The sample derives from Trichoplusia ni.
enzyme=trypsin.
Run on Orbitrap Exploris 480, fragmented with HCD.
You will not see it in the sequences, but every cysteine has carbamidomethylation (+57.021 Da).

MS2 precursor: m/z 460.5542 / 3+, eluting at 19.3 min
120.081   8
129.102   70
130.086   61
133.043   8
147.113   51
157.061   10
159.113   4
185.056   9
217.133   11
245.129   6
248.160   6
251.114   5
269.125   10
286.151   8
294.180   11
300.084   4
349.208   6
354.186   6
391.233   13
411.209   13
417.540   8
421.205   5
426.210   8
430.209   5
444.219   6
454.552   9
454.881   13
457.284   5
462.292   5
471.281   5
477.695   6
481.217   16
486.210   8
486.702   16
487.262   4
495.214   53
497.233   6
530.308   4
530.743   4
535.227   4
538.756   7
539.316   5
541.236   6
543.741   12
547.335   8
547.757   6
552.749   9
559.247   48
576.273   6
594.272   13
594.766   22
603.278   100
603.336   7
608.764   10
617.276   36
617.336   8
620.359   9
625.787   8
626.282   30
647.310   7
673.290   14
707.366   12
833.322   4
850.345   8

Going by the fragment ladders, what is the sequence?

Taking the precursor at m/z 460.5542 with its charge of 3+, we get a neutral mass of 1378.641 Da.

The y ions, taken from the C-terminus, build up from water plus a proton (19.018):
y1 147.113: +128.095 = K
y2 294.180: +147.067 = F
y3 391.233: +97.053 = P
y4 547.335: +156.102 = R
y5 707.366: +160.031 = C(+57.02)
Delta mass, final y ion to intact peptide (MH+): 672.28 = residues left unassigned

b series from the N-terminal end, starting value H+ (1.007):
b2 286.151: +285.144 = a gap consistent with E + R, or V + W
b4 444.219: +158.068 = a gap consistent with A + S, or G + T
b5 559.247: +115.028 = D
b6 673.290: +114.043 = N
b7 833.322: +160.032 = C(+57.02)

Partial sequence: [285.144][158.068]DNCRPFK.

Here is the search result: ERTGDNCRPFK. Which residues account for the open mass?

285.144: ER, 285.144 by calculation
158.068: TG, 158.069 by calculation
Whole peptide: calculated 1378.641 Da, measured 1378.641.

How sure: 0.99
Ions assigned: imm F at 120.081, y1-H2O at 129.102, y1-NH3 at 130.086, imm C(cam) at 133.043, y1 at 147.113, internal-PF-CO at 217.133, internal-PF at 245.129, b2-NH3 at 269.125, b2 at 286.151, y2 at 294.180, y5^2 at 354.186, y3 at 391.233, y6^2 at 411.209, y10^3 at 417.540, b4-H2O at 426.210, b4 at 444.219, precursor-H2O^3 at 454.552, precursor-NH3^3 at 454.881, b8-H2O^2 at 486.210, b8-NH3^2 at 486.702, b8^2 at 495.214, y8^2 at 497.233, y4-NH3 at 530.308, b9-NH3^2 at 535.227, y9-H2O^2 at 538.756, b5-H2O at 541.236, b9^2 at 543.741, y4 at 547.335, y9^2 at 547.757, b5 at 559.247, b10-NH3^2 at 608.764, b10^2 at 617.276, b6 at 673.290, y5 at 707.366, b7 at 833.322